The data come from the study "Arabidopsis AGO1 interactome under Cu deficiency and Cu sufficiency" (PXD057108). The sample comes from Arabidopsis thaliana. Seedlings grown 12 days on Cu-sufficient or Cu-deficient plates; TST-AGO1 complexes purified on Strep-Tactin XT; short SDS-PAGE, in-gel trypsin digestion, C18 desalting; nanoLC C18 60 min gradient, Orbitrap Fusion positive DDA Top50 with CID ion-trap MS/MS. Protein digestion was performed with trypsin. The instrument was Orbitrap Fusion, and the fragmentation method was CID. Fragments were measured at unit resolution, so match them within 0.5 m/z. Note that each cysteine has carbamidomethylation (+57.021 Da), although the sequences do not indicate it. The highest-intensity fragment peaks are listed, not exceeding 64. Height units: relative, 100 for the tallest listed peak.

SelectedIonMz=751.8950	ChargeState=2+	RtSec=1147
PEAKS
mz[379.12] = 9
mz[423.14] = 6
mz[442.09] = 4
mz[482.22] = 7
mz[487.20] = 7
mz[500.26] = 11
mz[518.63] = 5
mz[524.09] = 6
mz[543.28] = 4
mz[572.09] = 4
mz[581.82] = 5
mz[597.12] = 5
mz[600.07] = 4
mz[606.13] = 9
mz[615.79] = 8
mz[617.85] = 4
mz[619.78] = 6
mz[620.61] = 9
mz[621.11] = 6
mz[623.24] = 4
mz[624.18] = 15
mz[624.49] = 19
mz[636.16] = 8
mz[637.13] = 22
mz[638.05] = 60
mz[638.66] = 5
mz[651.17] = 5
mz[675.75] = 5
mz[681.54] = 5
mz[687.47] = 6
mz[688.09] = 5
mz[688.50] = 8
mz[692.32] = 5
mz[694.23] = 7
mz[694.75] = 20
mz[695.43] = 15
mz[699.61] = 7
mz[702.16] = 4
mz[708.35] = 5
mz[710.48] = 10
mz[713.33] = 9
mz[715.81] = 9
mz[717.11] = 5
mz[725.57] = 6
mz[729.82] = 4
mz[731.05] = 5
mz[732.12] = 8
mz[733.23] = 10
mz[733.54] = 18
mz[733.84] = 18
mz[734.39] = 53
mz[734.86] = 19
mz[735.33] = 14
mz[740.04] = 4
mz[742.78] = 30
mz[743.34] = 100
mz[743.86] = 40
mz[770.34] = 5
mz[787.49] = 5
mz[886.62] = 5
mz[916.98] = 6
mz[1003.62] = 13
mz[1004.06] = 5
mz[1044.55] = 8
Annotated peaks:
y4+ 500.26
y8+ 886.62
b11+ 1003.62
y5+ or y12++ 615.79
prec-H2O++ 743.34
prec-NH3++ 743.86
Call: QGSDASAVATDKKPK
Certainty: 0.90
Formula: C62H107N19O24 | Monoisotopic mass: 1501.7736 Da | Mass error: +1.2 ppm | Explained intensity: 23% | Bonds covered: 2 of 14 | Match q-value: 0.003 | Residues whose order the peaks leave open: Q1-A7, V8-D11, K12-K15